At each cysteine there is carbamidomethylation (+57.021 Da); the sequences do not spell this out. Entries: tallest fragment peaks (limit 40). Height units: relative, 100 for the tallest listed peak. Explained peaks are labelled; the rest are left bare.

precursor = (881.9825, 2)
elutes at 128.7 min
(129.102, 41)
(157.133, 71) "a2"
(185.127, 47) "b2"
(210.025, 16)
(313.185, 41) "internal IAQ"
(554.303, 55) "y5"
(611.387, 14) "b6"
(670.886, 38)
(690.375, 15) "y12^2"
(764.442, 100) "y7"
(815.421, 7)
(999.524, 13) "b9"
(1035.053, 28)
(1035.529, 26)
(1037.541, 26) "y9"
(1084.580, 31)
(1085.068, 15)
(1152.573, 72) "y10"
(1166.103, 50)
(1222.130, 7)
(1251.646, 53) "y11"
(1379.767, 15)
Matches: {"AIAQKVDSWPLPANPR": "90%"}
Precursor mass error: -1.2 ppm
Matched intensity: 65%
Cleavages seen: 7 of 15
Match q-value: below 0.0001
Source protein: Flagellar synthesis regulator, putative ATPase (PP_4342, Q88EW0)
Residues: 242-257
Observed mass: 1761.950 Da

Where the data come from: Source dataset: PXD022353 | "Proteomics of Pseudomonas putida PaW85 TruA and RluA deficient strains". Sample source (organism): Pseudomonas putida KT2440. Sample details: strain: PaW85 (KT2440 isogenic); material: whole cells; genotype: wild type; medium: M9 glucose + casamino acids; time: mid-log phase. Protein digestion was performed with trypsin. The spectra were recorded on LTQ Orbitrap XL.